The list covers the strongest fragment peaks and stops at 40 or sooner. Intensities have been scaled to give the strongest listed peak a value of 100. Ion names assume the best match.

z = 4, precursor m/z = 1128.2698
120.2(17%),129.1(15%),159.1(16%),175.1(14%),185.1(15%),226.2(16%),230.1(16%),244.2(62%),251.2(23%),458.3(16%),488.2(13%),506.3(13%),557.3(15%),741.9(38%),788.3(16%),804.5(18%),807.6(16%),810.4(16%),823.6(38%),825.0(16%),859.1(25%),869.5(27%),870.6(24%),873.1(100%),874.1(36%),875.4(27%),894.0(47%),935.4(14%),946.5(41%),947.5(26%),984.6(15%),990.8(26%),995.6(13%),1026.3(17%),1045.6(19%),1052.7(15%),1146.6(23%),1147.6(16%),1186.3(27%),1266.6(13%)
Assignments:
| m/z | ion |
|---|---|
| 244.2 | y2 |
| 458.3 | y4 |
| 557.3 | y5 |
| 869.5 | y8 |
| 984.6 | y9 |
| 807.6 | y15^2 |
| 251.2 | b2 |
| 810.4 | b7 |
| 741.9 | b12^2 |
| 823.6 | b13^2 |
| 873.1 | b14^2 |
| 1052.7 | b17^2 |
| 1266.6 | b21^2 |
| 894.0 | b22^3 |
| 129.1 | y1-18 |
| 226.2 | y2-18 |
| 120.2 | Imm-F |
| 159.1 | Imm-W |
Candidate peptides:
* HLDSEDLWYAHDYVPFDQGENFAFLGGTDWDPSQVTLPK (confidence 90%)
Modifications: none; Precursor error: -0.0 ppm; Share of listed intensity explained: 52%; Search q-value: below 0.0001; Protein match: Acyl-acyl-carrier protein desaturase DesA2 (desA2, I7GF12); Position in protein: 25-63; Measured neutral mass: 4509.050 Da; Order not shown by the fragments: H1-L2, D3-L7, W8-D12, P15-D17, Q18-N21, A23-F24, L25-W30, P32-Q34, T36-L37, P38-K39

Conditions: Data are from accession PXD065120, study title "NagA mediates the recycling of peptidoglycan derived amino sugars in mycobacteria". Sample species: Mycolicibacterium smegmatis. Conditions of this sample: material: whole cells; medium: Middlebrook 7H9; time: mid-exponential phase (OD600 0.8); genotype: nagA deletion mutant. enzyme=trypsin. Acquisition was done on Orbitrap Fusion. MS2 resolution: low (0.5 m/z tolerance).